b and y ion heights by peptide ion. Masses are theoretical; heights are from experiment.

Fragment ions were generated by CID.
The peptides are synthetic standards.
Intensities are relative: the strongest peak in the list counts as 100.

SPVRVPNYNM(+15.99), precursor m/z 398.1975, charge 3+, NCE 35
166.053 [100] y1
375.716 [24] b7^2
553.277 [20] y9^2
455.216 [13] y7^2
457.248 [10] b8^2
185.092 [10] b2
443.159 [9] y3
270.169 [9] b5^2
280.096 [9] y2
284.160 [8] b3
654.255 [7] y5
440.262 [3] b4
913.489 [2] b8
636.383 [2] b6
750.426 [1] b7
753.324 [1] y6
220.634 [1] b4^2
1008.493 [1] y8

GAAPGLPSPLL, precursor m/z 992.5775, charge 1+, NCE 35
793.482 [100] y8
526.324 [42] y5
864.519 [13] y9
651.346 [10] b8
861.483 [9] b10
342.239 [8] y3
748.399 [3] b9
467.261 [2] b6
639.408 [2] y6
429.271 [1] y4
564.314 [1] b7
696.429 [1] y7
935.556 [1] y10

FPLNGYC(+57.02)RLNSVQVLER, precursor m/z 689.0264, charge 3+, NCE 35
854.433 [100] y14^2
910.975 [95] y15^2
797.412 [51] y13^2
644.373 [22] y5
959.502 [18] y16^2
768.901 [14] y12^2
661.819 [12] b11^2
607.354 [7] y10^2
830.473 [6] y7
516.314 [6] y4
743.441 [6] y6
245.128 [5] b2
775.383 [5] b13^2
358.213 [4] b3
618.303 [4] b10^2
944.516 [4] y8
417.246 [4] y3
945.980 [4] b16^2
472.255 [3] b4
561.282 [3] b9^2
881.459 [2] b15^2
1057.600 [2] y9
824.917 [2] b14^2
711.353 [2] b12^2
529.277 [2] b5
529.304 [2] y9^2
504.740 [1] b8^2
852.371 [1] b7
304.162 [1] y2
1121.556 [1] b9
372.224 [1] y6^2
1008.472 [1] b8
1421.699 [1] b12
415.740 [1] y7^2
1322.631 [1] b11
692.340 [1] b6
1235.599 [1] b10
1648.826 [1] b14
209.126 [1] y3^2

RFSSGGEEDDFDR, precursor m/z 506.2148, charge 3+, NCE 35
478.241 [100] b4
563.718 [78] y10^2
425.688 [71] b8^2
667.268 [63] y5
361.167 [44] b7^2
540.715 [40] b10^2
483.202 [38] b9^2
721.326 [32] b7
552.241 [30] y4
437.214 [27] y3
398.659 [24] y6^2
535.262 [21] b5
796.311 [19] y6
614.249 [15] b11^2
491.691 [14] y8^2
592.284 [14] b6
290.146 [14] y2
334.138 [12] y5^2
391.209 [10] b3
463.180 [7] y7^2
175.119 [7] y1
304.177 [6] b2
671.763 [6] b12^2
850.369 [6] b8
520.202 [4] y9^2
607.234 [3] y11^2
276.624 [3] y4^2
296.646 [3] b6^2
219.111 [2] y3^2
268.135 [1] b5^2
196.108 [1] b3^2
965.396 [1] b9
925.353 [1] y7
1080.423 [1] b10
1039.396 [1] y9
152.592 [1] b2^2
1126.428 [1] y10

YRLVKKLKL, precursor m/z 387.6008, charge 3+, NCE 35
515.350 [100] b8^2
532.324 [26] b4
501.376 [19] y4
373.281 [17] y3
660.419 [16] b5
451.303 [14] b7^2
433.256 [10] b3
132.102 [8] y1
251.192 [8] y4^2
629.471 [7] y5
394.761 [5] b6^2
260.197 [5] y2
315.239 [5] y5^2
320.172 [4] b2
364.773 [4] y6^2
788.514 [3] b6
330.713 [3] b5^2
901.598 [3] b7
499.366 [2] y8^2
421.315 [2] y7^2
217.132 [1] b3^2
266.666 [1] b4^2
728.539 [1] y6
187.144 [1] y3^2
841.623 [1] y7

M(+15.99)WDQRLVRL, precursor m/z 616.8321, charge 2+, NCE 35
392.761 [100] y6^2
551.285 [19] b8^2
500.355 [8] y4
450.275 [7] y7^2
543.314 [5] y8^2
577.208 [4] b4
945.461 [4] b7
387.271 [3] y3
449.149 [3] b3
784.515 [3] y6
334.122 [2] b2
288.203 [2] y2
367.158 [2] b5^2
423.700 [2] b6^2
733.309 [1] b5
846.393 [1] b6
473.234 [1] b7^2
899.542 [1] y7
656.457 [1] y5
250.681 [1] y4^2
1085.621 [1] y8
1101.562 [1] b8

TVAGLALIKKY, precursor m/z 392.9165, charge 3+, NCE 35
488.813 [100] y9^2
201.123 [9] b2
453.295 [4] y8^2
538.347 [2] y10^2
272.160 [1] b3
424.784 [1] y7^2
182.081 [1] y1
310.176 [1] y2
551.355 [1] y4
368.242 [1] y6^2
664.439 [1] y5
438.271 [1] y3
735.476 [1] y6
498.334 [1] b10^2
329.182 [1] b4
332.723 [1] y5^2
276.181 [1] y4^2
867.566 [1] b9
434.287 [1] b9^2
905.582 [1] y8
848.560 [1] y7
626.387 [1] b7
739.471 [1] b8
995.661 [1] b10
219.639 [1] y3^2

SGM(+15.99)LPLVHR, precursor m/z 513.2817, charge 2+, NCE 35
621.383 [100] y5
292.096 [28] b3
734.467 [20] y6
312.178 [17] y2
441.255 [16] y7^2
405.180 [13] b4
714.385 [10] b7
411.246 [7] y3
851.444 [7] b8
469.766 [6] y8^2
175.119 [5] y1
524.330 [3] y4
615.317 [3] b6
367.737 [2] y6^2
311.195 [2] y5^2
502.233 [2] b5
881.503 [1] y7
938.524 [1] y8
262.669 [1] y4^2

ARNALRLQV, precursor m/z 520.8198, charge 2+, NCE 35
462.280 [100] b8^2
813.494 [73] y7
341.709 [58] b6^2
398.251 [30] b7^2
228.146 [27] b2
699.451 [23] y6
628.414 [21] y5
485.301 [15] y8^2
526.310 [15] b5
413.226 [11] b4
407.251 [11] y7^2
515.330 [10] y4
359.229 [6] y3
682.411 [4] b6
246.145 [4] y2
795.495 [4] b7
350.229 [1] y6^2
923.553 [1] b8
258.169 [1] y4^2
207.116 [1] b4^2

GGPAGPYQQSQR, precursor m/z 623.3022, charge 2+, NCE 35
566.281 [100] y10^2
906.443 [83] y7
963.464 [71] y8
340.162 [27] b5
518.268 [16] y4
482.236 [14] y8^2
390.210 [14] y3
283.140 [12] b4
646.327 [11] y5
600.278 [8] b7
453.725 [7] y7^2
856.395 [6] b9
212.103 [6] b3
728.336 [6] b8
1034.501 [5] y9
594.791 [4] y11^2
1071.485 [3] b11
303.178 [3] y2
809.390 [3] y6
943.427 [2] b10
437.214 [1] b6
175.119 [1] y1
517.754 [1] y9^2
405.199 [1] y6^2
1131.554 [1] y10

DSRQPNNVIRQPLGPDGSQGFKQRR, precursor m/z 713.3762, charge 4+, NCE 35
532.291 [100] y9^2
894.461 [71] b16^2
680.380 [47] y18^3
836.948 [31] b15^2
788.760 [27] y21^3
892.795 [20] b24^3
831.446 [16] y22^3
771.910 [16] y14^2
698.322 [13] b6
590.813 [8] b10^2
654.842 [5] b11^2
666.842 [5] y12^2
835.940 [4] y15^2
647.357 [4] y17^3
883.480 [4] y23^3
911.433 [3] b8
359.167 [3] b3
706.354 [3] b20^3
638.331 [3] y11^2
759.910 [3] b13^2
812.365 [3] b7
966.488 [3] b18^2
589.805 [2] y10^2
912.490 [2] y24^3
791.464 [2] y6
644.661 [2] b18^3
922.972 [2] b17^2
756.409 [2] y20^3
1024.517 [2] b9
798.075 [2] b22^3
584.279 [2] b5
456.220 [2] b8^2
487.226 [2] b4
459.279 [2] y3
1196.609 [2] b22^2
1132.562 [2] b21^2
1059.028 [2] b20^2
460.265 [1] y7^2
723.384 [1] y13^2
396.235 [1] y6^2
703.368 [1] b12^2
615.650 [1] b17^3
367.725 [1] y5^2
718.394 [1] y19^3
1063.576 [1] y9
734.442 [1] y5
331.220 [1] y2
503.781 [1] y8^2
596.643 [1] b16^3
755.377 [1] b21^3
469.248 [1] b12^3
919.522 [1] y7
1134.109 [1] y20^2
525.950 [1] b14^3
558.301 [1] b15^3
244.117 [1] b4^2
788.421 [1] b14^2
355.197 [1] y9^3
970.532 [1] y17^2
349.664 [1] b6^2
436.897 [1] b11^3
294.190 [1] y4^2
506.943 [1] b13^3
1182.636 [1] y21^2
406.686 [1] b7^2
1178.603 [1] y10
264.493 [1] y6^3
1006.554 [1] y8
245.486 [1] y5^3
1308.677 [1] b11
1260.639 [1] b23^2
307.179 [1] y7^3
230.143 [1] y3^2
482.592 [1] y13^3
557.629 [1] y15^3
1180.618 [1] b10
394.211 [1] b10^3
1246.665 [1] y22^2
1324.716 [1] y23^2
336.190 [1] y8^3
1030.517 [1] b19^2
1275.655 [1] y11
1445.761 [1] y13

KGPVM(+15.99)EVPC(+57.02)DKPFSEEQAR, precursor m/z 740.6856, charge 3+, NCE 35
963.453 [100] y8
719.332 [91] y6
732.333 [48] y12^2
757.391 [30] b7
1129.502 [23] b10
1014.475 [16] b9
546.278 [16] y9^2
1046.477 [12] y18^2
482.230 [12] y8^2
866.400 [10] y7
503.257 [9] y4
781.867 [9] y13^2
919.906 [8] y15^2
632.300 [7] y5
658.323 [6] b6
374.215 [6] y3
683.806 [5] y11^2
629.302 [5] b11^2
846.388 [4] y14^2
1257.597 [4] b11
565.254 [4] b10^2
529.280 [3] b5
969.440 [3] y16^2
923.921 [3] b16^2
859.400 [3] b15^2
1206.575 [3] y10
1023.469 [3] b18^2
382.245 [2] b4
1091.548 [2] y9
329.665 [2] b6^2
1017.967 [2] y17^2
854.444 [2] b8
360.170 [2] y6^2
751.363 [1] b13^2
1463.658 [1] y12
246.156 [1] y2
379.199 [1] b7^2
252.132 [1] y4^2
283.176 [1] b3
794.879 [1] b14^2
1366.606 [1] y11
1562.727 [1] y13
1588.750 [1] b14
265.144 [1] b5^2

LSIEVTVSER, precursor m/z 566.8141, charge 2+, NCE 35
591.310 [100] y5
690.378 [75] y6
819.421 [67] y7
466.756 [60] y8^2
490.262 [50] y4
391.194 [48] y3
932.505 [40] y8
542.318 [37] b5
443.250 [27] b4
510.272 [21] y9^2
201.123 [18] b2
296.158 [18] y5^2
643.366 [16] b6
742.435 [11] b7
304.162 [10] y2
1019.537 [9] y9
175.119 [4] y1
829.467 [4] b8
958.509 [3] b9
410.214 [3] y7^2
314.207 [2] b3

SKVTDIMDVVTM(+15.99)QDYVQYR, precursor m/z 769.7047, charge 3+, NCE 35
610.274 [100] y9^2
466.241 [67] y3
1088.566 [65] b10
728.373 [65] y5
921.437 [61] b16^2
971.458 [60] y7
989.497 [55] b9
843.400 [52] y6
565.309 [50] y4
832.376 [47] y13^2
985.466 [46] b17^2
709.343 [41] y11^2
659.808 [39] y10^2
871.902 [38] b15^2
644.361 [34] b6
946.432 [29] y15^2
338.182 [27] y2
1219.541 [25] y9
595.310 [23] b11^2
790.371 [23] b14^2
890.429 [23] b8
559.750 [22] y8^2
1118.494 [22] y8
1066.998 [21] b18^2
544.786 [17] b10^2
531.277 [17] b5
668.828 [17] b12^2
486.233 [16] y7^2
1189.613 [15] b11
495.252 [13] b9^2
775.402 [11] b7
1110.537 [9] y18^2
416.250 [8] b4
315.203 [8] b3
445.718 [7] b8^2
1318.610 [4] y10
388.205 [4] b7^2
1336.649 [4] b12
422.203 [2] y6^2
283.158 [2] y4^2
266.142 [1] b5^2
1464.707 [1] b13
216.134 [1] b2
1776.829 [1] y14
1742.798 [1] b15